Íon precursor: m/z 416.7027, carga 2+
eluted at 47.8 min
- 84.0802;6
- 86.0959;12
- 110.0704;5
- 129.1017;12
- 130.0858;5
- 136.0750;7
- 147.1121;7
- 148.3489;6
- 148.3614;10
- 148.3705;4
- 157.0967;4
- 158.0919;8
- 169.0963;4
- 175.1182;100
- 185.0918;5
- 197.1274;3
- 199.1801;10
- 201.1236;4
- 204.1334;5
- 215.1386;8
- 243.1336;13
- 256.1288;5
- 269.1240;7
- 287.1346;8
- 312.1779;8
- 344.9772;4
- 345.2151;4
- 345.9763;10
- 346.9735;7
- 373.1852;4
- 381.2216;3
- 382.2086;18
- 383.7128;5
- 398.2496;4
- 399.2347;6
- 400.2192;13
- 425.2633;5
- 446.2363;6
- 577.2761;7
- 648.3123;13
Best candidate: SPAMVGDR
Conf.: high, 99%
Elemental formula: C33H57N11O12S | Error: -0.0 ppm | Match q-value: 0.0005 | Residues whose order the peaks leave open: V5-D7
Matched peaks: y1+ = 175.1182, y6+ = 648.3123, y1-NH3+ = 158.0919, y5+ = 577.2761, y4+ = 446.2363, b3+ = 256.1288, b2+ = 185.0918, y7++ = 373.1852, a2+ = 157.0967, internal PA = 169.0963

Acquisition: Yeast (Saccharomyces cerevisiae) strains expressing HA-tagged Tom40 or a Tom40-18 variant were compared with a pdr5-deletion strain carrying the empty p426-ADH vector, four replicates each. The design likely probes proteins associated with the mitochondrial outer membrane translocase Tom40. Recorded for this sample: organism: Saccharomyces cerevisiae. The peptides result from digestion with trypsin. Fragmentation: HCD.